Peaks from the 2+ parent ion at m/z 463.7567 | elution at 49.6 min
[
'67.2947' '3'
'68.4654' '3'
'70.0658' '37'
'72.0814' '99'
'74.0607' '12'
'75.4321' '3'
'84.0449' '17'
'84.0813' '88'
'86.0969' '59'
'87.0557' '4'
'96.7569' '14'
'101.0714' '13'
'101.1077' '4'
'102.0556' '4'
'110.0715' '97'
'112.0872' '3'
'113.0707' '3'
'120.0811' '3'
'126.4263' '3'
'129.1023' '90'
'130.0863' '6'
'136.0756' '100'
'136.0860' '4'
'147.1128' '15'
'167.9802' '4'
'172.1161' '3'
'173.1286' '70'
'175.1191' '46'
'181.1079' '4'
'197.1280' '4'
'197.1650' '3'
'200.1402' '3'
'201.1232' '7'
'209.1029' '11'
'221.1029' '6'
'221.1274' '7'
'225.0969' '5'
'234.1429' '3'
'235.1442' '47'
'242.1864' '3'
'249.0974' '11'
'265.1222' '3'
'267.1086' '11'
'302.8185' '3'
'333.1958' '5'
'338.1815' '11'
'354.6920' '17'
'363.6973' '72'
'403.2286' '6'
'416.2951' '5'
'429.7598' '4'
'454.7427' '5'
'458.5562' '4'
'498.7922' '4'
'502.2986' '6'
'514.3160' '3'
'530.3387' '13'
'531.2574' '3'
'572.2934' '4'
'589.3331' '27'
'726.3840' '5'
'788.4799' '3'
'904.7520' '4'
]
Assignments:
mz,ion
72.0814,imm(V)
74.0607,a1
86.0969,imm(L/I)
110.0715,imm(H)
112.0872,imm(R-NH3)
173.1286,a2
175.1191,y1
201.1232,b2
225.0969,HS internal
338.1815,b3
354.6920,y6-H2O^2
363.6973,y6^2
403.2286,y3
502.2986,y4
589.3331,y5
726.3840,y6
Ranking:
#1 TVHSVLDR (0.98)
Theoretical neutral mass: 925.4981 Da
Matched intensity: 47%
Bond coverage: 5 of 7
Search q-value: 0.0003
Measured neutral mass: 925.499 Da

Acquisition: Sample from Trichoplax sp. H2. Experimental condition: material: whole animals. The protease used was trypsin. Which instrument and fragmentation? Q Exactive and HCD.